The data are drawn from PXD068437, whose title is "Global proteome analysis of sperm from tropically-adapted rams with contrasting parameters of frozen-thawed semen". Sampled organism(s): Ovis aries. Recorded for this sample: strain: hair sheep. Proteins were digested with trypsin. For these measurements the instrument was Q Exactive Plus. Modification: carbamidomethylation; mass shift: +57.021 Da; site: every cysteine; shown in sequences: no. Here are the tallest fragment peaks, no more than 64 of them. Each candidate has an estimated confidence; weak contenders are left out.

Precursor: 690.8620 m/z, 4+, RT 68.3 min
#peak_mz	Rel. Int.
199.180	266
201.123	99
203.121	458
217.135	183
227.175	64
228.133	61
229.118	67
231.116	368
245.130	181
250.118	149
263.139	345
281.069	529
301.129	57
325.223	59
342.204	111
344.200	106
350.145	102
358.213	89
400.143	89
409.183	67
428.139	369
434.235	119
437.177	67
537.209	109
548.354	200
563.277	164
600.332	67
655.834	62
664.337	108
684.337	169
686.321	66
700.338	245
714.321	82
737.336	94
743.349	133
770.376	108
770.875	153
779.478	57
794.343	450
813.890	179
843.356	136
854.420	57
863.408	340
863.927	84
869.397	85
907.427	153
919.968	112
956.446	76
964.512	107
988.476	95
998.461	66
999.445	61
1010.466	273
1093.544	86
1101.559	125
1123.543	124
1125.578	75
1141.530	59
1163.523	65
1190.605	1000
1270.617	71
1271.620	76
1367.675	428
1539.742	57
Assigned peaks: 199.180 (a2) | 227.175 (b2) | 325.223 (internal-PVK) | 342.204 (b3) | 358.213 (internal-PFL) | 434.235 (y4) | 563.277 (y5) | 600.332 (b5-18) | 684.337 (y11^2) | 700.338 (y6) | 863.408 (y7) | 1010.466 (y8) | 1123.543 (y9) | 1270.617 (y10) | 1271.620 (y10 isotope) | 1367.675 (y11)
Call: ILDLYNHAEPVKPFLFYHETTGR
Probability correct: 90%
Other contenders: none close
Modified residues: none
Molecular formula: C130H190N32O35
Calculated monoisotopic mass: 2759.4071 Da
Precursor mass error: +4.3 ppm
Share of listed intensity explained: 26%
Bond coverage: 10 of 22
Residues whose order the peaks leave open: L4-K12, T20-R23